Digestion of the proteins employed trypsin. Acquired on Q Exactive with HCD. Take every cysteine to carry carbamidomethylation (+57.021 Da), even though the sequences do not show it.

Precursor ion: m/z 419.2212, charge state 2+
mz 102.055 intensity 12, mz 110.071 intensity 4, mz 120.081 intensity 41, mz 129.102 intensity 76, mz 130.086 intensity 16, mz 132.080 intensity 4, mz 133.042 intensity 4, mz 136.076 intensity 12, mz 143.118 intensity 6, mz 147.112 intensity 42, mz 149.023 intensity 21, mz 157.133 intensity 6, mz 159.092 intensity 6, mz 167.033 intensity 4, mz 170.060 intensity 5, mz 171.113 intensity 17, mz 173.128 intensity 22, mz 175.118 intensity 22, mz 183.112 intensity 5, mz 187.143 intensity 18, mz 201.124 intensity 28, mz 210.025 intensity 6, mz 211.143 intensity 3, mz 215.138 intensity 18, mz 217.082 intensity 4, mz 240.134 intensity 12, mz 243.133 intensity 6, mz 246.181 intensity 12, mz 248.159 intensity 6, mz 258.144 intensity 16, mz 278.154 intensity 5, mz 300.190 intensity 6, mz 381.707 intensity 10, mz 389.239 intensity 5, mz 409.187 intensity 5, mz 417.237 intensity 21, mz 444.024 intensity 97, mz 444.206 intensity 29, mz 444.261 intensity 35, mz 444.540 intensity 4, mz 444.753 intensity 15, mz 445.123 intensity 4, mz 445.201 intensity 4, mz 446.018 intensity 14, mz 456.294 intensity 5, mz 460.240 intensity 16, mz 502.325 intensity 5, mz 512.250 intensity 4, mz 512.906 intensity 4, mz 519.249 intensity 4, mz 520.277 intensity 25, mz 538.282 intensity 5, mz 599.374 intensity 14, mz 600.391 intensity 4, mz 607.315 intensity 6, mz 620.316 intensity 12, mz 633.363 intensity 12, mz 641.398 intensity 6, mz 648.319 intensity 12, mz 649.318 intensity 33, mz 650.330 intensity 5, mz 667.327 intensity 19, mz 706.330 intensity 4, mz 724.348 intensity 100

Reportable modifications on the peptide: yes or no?
Nope.

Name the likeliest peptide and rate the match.
LGEEYVK
Estimated confidence: 99%

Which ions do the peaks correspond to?
y6+ at 724.348, y1-H2O+ at 129.102, y1+ at 147.112, y5-H2O+ at 649.318, y4-H2O+ at 520.277, y5+ at 667.327, b2+ at 171.113, y1-NH3+ at 130.086, immonium Y at 136.076, immonium E at 102.055, y2+ at 246.181, a2+ at 143.118, y4+ at 538.282, y6-H2O+ at 706.330

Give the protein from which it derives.
Serotransferrin (TF, P02787), residues 670 to 676 (shared; other genes: 1).

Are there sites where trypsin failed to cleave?
Missed cleavages: none.

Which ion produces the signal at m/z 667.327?
The peak at m/z 667.327 is assigned to y5+, which represents the last 5 residues (EEYVK), charge 1+.

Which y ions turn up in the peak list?
y1, y2, y4, y5 and y6.